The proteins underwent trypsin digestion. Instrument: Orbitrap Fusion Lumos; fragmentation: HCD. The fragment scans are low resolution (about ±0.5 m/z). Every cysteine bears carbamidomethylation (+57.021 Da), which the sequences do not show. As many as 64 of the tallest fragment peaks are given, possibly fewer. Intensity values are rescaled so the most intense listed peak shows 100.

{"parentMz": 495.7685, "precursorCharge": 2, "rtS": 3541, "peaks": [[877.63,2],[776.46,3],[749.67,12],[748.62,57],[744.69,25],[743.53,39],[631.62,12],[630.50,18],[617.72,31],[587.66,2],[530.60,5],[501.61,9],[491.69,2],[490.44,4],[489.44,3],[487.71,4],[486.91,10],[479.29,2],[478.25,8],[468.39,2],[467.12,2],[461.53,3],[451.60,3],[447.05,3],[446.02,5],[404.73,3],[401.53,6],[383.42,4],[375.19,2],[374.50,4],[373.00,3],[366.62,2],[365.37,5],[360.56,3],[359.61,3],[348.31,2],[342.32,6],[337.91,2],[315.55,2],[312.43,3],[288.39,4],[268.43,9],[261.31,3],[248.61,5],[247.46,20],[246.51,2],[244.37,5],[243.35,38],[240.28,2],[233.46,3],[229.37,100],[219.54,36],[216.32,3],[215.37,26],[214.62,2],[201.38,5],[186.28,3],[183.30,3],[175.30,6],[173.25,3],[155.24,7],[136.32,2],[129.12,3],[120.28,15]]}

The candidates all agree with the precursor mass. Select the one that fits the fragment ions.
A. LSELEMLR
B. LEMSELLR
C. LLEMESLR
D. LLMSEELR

B (LEMSELLR).

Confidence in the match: firm
Ions assigned:
* 175.30 = y1
* 215.37 = a2
* 243.35 = b2
* 288.39 = y2
* 374.50 = b3
* 401.53 = y3
* 461.53 = b4
* 486.91 = precursor-H2O^2
* 530.60 = y4
* 617.72 = y5
* 748.62 = y6
* 749.67 = y6 13C
* 877.63 = y7